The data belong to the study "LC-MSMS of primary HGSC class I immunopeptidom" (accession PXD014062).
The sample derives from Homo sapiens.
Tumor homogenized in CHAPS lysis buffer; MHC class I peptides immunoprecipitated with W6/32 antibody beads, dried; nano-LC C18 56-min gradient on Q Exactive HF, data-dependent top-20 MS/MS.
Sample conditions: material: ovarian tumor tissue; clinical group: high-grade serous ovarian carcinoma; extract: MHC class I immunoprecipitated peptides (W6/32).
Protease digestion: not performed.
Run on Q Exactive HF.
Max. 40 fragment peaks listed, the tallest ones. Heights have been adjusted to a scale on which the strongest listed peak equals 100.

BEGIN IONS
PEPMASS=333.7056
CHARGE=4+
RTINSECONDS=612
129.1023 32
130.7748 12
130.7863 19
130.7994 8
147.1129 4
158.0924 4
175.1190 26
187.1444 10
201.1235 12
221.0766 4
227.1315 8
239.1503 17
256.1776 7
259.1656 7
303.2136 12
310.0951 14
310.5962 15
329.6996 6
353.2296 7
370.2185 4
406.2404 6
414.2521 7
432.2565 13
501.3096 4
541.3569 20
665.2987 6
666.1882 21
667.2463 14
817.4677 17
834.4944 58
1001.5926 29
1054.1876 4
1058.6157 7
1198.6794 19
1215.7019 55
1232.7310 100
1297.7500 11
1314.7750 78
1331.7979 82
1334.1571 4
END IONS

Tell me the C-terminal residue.
Arginine, written R.

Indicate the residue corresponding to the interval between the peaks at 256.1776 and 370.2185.
The gap amounts to 114.0409; the matching residue is asparagine (N) at residue mass 114.0429.

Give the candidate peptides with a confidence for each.
VRNKERFVKR
P(correct): 99%
Not ruled out: none close

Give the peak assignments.
175.1190 y1+, 303.2136 y2+, 353.2296 y5++, 834.4944 y6+, 1232.7310 y9+, 256.1776 b2+, 370.2185 b3+, 158.0924 y1-NH3+, 817.4677 y6-NH3+, 1058.6157 y8-H2O+, 1215.7019 y9-NH3+, 239.1503 b2-NH3+, 1331.7979 p+

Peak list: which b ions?
b2 and b3.

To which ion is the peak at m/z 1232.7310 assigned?
The signal at m/z 1232.7310 is annotated y9+: the last 9 residues (RNKERFVKR), charge 1+.

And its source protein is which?
KRR1 small subunit processome component homolog (KRR1, Q13601), residues 151 to 160.